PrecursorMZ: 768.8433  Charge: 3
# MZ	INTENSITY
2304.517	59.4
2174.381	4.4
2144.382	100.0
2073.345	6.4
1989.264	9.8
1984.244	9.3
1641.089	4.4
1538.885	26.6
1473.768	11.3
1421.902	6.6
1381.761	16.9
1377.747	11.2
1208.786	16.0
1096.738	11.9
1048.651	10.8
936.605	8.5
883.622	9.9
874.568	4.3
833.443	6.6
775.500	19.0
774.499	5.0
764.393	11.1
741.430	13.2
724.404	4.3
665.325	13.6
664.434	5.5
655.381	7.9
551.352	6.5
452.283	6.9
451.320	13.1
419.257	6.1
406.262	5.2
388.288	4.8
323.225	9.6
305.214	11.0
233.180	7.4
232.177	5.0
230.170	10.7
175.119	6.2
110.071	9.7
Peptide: [TMTpro]-FVIK[TMTpro]PIDK[TMTpro]K[TMTpro]
Reliability: 99%
Also possible: none found
Monoisotopic mass: 2303.5087 Da | Mass error: -0.3 ppm | Cleavages seen: 6 of 8 | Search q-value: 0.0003 | Observed mass: 2303.508 Da | Stretches of unproven order: P5-D7
Annotated peaks:
p 2304.52
y5 1208.79
y1 451.32
b4 1096.74
whole tag 305.21
y2 883.62
b1 452.28
b7 1421.90
b2 551.35
b3 664.43
y6 1641.09

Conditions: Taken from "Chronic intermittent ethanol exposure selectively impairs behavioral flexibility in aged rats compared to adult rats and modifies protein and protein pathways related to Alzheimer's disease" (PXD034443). The sample was taken from Rattus norvegicus. Sample conditions: material: hippocampus; time: aged (70 weeks old at start); tmt mix: ethanol gavage and water gavage rats; fraction: 17. Proteins were digested with trypsin. Recorded on Q Exactive HF.